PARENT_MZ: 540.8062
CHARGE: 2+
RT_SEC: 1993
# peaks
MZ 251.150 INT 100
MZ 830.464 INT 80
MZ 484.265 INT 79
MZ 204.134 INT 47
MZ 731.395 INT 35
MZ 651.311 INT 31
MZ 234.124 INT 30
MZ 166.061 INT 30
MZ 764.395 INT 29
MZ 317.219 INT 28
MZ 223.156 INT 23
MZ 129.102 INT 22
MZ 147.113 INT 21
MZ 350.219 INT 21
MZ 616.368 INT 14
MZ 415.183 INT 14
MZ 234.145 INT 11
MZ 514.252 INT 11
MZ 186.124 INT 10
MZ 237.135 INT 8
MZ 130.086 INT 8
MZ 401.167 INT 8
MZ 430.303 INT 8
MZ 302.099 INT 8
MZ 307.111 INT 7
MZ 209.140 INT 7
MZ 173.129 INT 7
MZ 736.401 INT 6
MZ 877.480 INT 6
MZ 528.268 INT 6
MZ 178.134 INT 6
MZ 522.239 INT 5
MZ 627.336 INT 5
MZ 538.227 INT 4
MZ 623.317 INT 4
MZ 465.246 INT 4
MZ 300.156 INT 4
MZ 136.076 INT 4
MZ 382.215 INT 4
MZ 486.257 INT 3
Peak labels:
- y1+ +K, 147.113
- y2+ +G, 204.134
- y3+ +I, 317.219
- y4+ +I, 430.303
- y6+ +GE, 616.368
- y7+ +D, 731.395
- y8+ +V, 830.464
- y9++ +H, 484.265
- b2+ +LH, 251.150
- b3+ +V, 350.219
- b4+ +D, 465.246
- b6+ +GE, 651.311
- b7+ +I, 764.395
- b8+ +I, 877.480
- y1-H2O+, 129.102
- y1-NH3+, 130.086
- y2-H2O+, 186.124
- a2+, 223.156
- a6+, 623.317
- a7+, 736.401
- int. HV-CO, 209.140
- int. HV, 237.135
- int. GEI, 300.156
- int. DGE, 302.099
- int. VDGE, 401.167
- int. DGEI, 415.183
Sequence: LHVDGEIIGK
Match confidence: secure, 99%
Modified residues: none
Elemental formula: C48H81N13O15
Monoisotopic mass: 1079.5975 Da
Mass error: +0.3 ppm
Matched intensity: 82%
Backbone bonds with an ion: 8 of 9
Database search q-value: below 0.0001
Order not fixed by the main ion series: G5-E6

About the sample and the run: Organisms in this study: Sulfurospirillum multivorans and Sulfurospirillum cavolei NBRC 109482. Recorded for this sample: material: cells; extract: crude extract, short SDS gel cleanup. Protein cleavage by trypsin. Note that the data were acquired on Orbitrap Fusion with HCD fragmentation.